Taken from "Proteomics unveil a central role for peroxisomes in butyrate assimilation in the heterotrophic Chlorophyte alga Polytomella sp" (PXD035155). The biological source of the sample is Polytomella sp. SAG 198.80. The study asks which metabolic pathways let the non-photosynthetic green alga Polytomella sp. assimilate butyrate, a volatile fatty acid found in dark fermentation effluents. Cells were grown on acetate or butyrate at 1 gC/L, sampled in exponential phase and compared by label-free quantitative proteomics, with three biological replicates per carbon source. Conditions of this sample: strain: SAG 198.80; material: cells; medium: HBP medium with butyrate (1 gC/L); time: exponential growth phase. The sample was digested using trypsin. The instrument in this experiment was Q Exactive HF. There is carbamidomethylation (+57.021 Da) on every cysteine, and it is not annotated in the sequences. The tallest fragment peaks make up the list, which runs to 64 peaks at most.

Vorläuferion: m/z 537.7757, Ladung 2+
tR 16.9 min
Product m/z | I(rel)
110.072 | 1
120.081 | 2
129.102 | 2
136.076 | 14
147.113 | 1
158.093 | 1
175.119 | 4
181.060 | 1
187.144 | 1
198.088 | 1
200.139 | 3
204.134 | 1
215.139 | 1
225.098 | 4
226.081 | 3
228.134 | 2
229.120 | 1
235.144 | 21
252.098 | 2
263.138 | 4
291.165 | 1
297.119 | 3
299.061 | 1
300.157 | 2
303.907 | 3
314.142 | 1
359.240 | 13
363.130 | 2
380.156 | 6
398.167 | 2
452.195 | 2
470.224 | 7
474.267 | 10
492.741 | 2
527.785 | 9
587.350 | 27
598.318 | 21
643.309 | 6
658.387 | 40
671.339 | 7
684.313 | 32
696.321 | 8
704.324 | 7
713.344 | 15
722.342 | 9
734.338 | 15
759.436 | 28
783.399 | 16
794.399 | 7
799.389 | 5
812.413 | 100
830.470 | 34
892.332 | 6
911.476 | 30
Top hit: YVVDTLASGK with a sodium ion in place of a proton (+21.982 Da) (unlocalised)
Reliability: 0.90
Ions assigned:
m/z 812.413: y8
m/z 911.476: y9
m/z 235.144: a2
m/z 713.344: b6
m/z 136.076: immonium Y
m/z 696.321: y7-17
m/z 794.399: y8-18
m/z 263.138: b2
m/z 129.102: y1-18
m/z 291.165: y3
m/z 204.134: y2
m/z 147.113: y1